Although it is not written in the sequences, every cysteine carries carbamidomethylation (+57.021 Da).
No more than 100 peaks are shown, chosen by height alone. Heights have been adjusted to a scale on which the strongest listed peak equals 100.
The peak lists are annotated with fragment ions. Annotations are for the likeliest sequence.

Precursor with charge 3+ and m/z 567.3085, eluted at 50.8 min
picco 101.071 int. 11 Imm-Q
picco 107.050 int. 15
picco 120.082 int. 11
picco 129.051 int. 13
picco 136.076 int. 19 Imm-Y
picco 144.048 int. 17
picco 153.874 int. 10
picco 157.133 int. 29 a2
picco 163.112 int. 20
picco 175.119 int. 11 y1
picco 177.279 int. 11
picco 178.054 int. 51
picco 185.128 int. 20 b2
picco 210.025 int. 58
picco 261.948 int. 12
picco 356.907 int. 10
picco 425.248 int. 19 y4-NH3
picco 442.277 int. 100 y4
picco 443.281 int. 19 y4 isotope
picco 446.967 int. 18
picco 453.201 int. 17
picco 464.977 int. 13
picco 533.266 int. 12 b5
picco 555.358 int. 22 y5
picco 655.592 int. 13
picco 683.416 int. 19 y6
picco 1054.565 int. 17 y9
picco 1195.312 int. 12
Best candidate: ALANYIDQQQIPGLR, 99%
Monoisotopic mass: 1698.9053 Da | Precursor error: -1.0 ppm | Explained intensity: 50% | Backbone bonds with an ion: 7 of 14 | Measured neutral mass: 1698.904 Da | Residues whose order the peaks leave open: A1-L2, A3-Y5, D7-Q9, P12-L14

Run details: Proteolysis: trypsin. MS/MS on Q Exactive, fragmentation by HCD.